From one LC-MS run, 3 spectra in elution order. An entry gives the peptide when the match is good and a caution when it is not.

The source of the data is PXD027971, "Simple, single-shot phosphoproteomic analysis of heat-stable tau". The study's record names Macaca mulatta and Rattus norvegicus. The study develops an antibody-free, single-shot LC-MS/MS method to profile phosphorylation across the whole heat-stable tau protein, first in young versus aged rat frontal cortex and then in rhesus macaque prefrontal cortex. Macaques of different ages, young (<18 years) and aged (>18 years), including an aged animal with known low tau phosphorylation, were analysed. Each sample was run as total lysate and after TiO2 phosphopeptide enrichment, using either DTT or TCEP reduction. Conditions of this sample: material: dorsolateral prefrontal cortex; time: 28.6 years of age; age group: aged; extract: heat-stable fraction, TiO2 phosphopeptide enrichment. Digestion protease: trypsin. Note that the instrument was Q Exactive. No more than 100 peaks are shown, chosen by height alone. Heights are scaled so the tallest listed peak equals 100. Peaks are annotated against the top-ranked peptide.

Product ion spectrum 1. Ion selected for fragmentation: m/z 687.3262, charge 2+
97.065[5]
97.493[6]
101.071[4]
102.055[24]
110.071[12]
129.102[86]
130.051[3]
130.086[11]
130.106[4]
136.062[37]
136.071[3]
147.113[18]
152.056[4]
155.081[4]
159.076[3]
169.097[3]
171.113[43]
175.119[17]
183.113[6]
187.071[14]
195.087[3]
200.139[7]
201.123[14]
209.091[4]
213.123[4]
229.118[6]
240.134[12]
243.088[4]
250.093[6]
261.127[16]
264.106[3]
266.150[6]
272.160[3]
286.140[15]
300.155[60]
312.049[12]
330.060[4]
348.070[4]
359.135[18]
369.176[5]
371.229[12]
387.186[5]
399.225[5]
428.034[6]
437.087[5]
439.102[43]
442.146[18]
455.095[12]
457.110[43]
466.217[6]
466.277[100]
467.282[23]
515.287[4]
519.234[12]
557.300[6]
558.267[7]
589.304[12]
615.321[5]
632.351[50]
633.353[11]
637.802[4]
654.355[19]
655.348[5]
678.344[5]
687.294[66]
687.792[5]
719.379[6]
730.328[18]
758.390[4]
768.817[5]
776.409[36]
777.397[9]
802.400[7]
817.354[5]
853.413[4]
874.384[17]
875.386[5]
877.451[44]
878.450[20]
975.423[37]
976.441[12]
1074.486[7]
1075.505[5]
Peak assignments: y1 = 175.119, y4 = 466.277, y6 = 730.328, y7 = 817.354, y8 = 874.384, y9 = 975.423, y10 = 1074.486, b2 = 171.113, b3 = 300.155, b4 = 399.225, b6 = 557.300, y6-H3PO4 = 632.351, y7-H3PO4 = 719.379, y8-H3PO4 = 776.409, y9-H3PO4 = 877.451, a3 = 272.160, a4 = 371.229, int. TG = 159.076, int. VT-H2O = 183.113, int. GE = 187.071, int. VT = 201.123, int. EV = 229.118, int. GEV = 286.140, int. GEVT = 387.186, imm(E) = 102.055, y4 M+1 = 467.282, y6-H3PO4 M+1 = 633.353, y8 M+1 = 875.386, y9-H3PO4 M+1 = 878.450
Candidates, best first: {"LGEVTGSPS(+79.97)PPPR": "near certain, 99%"}

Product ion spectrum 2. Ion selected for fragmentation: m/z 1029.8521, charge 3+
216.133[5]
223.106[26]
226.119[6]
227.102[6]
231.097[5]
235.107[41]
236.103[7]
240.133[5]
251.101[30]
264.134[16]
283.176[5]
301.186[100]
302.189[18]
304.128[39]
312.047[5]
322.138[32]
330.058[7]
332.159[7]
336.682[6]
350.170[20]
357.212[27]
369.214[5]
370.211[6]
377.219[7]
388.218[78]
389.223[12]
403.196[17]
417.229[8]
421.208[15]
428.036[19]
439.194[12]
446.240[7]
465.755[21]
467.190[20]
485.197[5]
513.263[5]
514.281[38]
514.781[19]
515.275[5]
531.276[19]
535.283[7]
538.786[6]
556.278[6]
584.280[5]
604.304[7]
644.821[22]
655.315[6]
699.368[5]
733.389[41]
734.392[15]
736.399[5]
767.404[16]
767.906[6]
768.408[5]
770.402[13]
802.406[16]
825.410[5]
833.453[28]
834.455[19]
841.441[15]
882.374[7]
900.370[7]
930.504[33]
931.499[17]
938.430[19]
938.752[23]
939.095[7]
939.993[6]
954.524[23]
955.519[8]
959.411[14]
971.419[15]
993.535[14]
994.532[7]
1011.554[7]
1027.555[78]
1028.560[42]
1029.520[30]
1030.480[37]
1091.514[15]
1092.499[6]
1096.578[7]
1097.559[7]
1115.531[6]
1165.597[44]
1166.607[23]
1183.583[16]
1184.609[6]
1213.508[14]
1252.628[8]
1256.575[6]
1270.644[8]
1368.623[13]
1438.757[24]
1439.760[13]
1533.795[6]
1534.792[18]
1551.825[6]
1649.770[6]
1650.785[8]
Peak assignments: y6 = 736.399, y7 = 833.453, y7(2+) = 417.229, y8 = 930.504, y8(2+) = 465.755, y9 = 1027.555, y9(2+) = 514.281, y12 = 1368.623, y15(2+) = 825.410, b6 = 699.368, b7 = 770.402, b8 = 841.441, b9 = 954.524, b10 = 1011.554, b15 = 1438.757, y4-NH3 = 535.283, y10-H3PO4 = 1096.578, y12-H3PO4 = 1270.644, y15-H3PO4 = 1551.825, y22-NH3(2+) = 1115.531, b10-H2O = 993.535, int. GPA = 226.119, int. PALS = 369.214, y9(2+) M+1 = 514.781, y7 M+1 = 834.455, b9 M+1 = 955.519, b10-H2O M+1 = 994.532, y9 M+1 = 1028.560, b15 M+1 = 1439.760
Candidates, best first: {"LEKEQAAALGPASATPALSSS(+79.97)PPPPSTLYR": "likely, 75%", "LEKEQAAALGPASATPALS(+79.97)SSPPPPSTLYR": "long shot, 10%", "something else": "long shot, 15%"}
Same sequence; the site is what is uncertain.

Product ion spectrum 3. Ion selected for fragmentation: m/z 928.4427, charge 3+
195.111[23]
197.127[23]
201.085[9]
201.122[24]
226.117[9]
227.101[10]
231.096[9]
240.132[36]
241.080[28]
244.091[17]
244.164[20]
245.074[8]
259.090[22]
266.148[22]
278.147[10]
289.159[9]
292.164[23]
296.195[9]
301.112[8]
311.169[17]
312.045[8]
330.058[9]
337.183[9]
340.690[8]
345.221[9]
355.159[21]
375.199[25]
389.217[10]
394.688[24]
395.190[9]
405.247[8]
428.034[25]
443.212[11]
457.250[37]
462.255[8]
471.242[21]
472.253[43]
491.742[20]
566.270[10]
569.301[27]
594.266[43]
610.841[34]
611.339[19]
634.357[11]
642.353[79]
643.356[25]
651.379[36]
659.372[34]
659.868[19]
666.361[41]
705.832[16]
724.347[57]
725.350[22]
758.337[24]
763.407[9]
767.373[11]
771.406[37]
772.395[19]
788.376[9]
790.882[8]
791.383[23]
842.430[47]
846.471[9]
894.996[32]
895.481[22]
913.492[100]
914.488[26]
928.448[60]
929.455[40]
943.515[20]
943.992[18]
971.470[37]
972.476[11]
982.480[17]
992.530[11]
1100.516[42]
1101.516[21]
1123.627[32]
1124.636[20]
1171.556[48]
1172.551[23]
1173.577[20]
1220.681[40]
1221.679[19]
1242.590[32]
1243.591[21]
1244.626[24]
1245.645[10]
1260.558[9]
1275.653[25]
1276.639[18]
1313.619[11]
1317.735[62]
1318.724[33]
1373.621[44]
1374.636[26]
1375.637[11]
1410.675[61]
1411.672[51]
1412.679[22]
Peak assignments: y3 = 345.221, y6 = 642.353, y7 = 771.406, y8 = 842.430, y9 = 971.470, y10 = 1100.516, y11 = 1171.556, y12 = 1242.590, y13 = 1313.619, y14 = 1410.675, y14(2+) = 705.832, b3 = 471.242, b10 = 1260.558, b11 = 1373.621, b6-H3PO4 = 724.347, b11-H3PO4 = 1275.653, int. PAA = 240.132, int. PPP = 292.164, int. PAAA = 311.169, int. PAEG = 355.159, y6 M+1 = 643.356, b6-H3PO4 M+1 = 725.350, y9 M+1 = 972.476, y10 M+1 = 1101.516, y11 M+1 = 1172.551, y12 M+1 = 1243.591, y14 M+1 = 1411.672, y14 M+2 = 1412.679
Candidates, best first: {"WQRPSS(+79.97)PPPFLPAAAEEAEPAEGLR": "likely, 80%", "WQRPS(+79.97)SPPPFLPAAAEEAEPAEGLR": "long shot, 20%"}
Same sequence; the site is what is uncertain.